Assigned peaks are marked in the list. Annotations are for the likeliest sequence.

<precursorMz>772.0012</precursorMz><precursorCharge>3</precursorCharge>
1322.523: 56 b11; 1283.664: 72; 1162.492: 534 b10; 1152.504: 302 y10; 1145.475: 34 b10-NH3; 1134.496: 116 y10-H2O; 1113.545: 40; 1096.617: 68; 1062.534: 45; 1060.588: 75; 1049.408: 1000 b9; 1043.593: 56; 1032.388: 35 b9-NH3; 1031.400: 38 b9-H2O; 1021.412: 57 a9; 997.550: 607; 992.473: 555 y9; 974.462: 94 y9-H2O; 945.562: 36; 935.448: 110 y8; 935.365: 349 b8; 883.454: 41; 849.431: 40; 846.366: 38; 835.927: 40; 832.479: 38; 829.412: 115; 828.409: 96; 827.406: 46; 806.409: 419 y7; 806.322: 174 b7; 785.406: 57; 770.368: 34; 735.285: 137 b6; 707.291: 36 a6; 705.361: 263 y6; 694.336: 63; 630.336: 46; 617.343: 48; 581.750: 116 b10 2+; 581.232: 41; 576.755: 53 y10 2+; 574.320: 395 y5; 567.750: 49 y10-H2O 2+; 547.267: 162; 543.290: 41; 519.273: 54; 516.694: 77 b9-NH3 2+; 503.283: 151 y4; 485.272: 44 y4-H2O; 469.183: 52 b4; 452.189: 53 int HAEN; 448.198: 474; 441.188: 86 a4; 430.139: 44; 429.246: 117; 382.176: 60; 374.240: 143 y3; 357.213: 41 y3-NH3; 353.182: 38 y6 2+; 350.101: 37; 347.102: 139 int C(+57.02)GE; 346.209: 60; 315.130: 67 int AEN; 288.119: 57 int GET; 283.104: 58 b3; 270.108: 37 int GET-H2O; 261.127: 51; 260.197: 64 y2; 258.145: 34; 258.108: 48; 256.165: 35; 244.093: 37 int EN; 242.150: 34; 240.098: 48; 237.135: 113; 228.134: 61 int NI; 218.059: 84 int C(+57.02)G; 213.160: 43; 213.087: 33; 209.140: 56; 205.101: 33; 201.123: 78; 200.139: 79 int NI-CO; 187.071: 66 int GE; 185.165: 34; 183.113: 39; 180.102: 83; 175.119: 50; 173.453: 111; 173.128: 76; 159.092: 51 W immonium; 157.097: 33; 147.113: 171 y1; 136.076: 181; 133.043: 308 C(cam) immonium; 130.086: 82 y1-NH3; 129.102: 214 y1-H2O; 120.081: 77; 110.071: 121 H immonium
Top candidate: (-17.03)-QGNWEHAENIC(+57.02)GETMAENIK
Match probability: 0.99
Mods: cyclisation to pyroglutamate on the N-terminus and carbamidomethylation on C11
Molecular formula: C96H144N28O35S2
Theoretical neutral mass: 2312.9790 Da
Bond coverage: 16 of 19
Protein: Aldehyde ferredoxin oxidoreductase (aor, A0AA86AMM1)
Position in protein: 266-285
Species: Sulfurospirillum multivorans
Precursor neutral mass: 2312.982 Da
Order not shown by the fragments: Q1-N3, E5-H6
Another precursor seems to contribute: SLGNIDILSDELKK [z=2] - 201.123: b2, 258.145: b3, 832.479: y7, 945.562: y8, 1060.588: y9

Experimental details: The study's record names Sulfurospirillum multivorans and Sulfurospirillum cavolei NBRC 109482. Experimental condition: material: cells; extract: crude extract, short SDS gel cleanup. Enzyme used for proteolysis: trypsin. Which instrument and fragmentation? Orbitrap Fusion and HCD.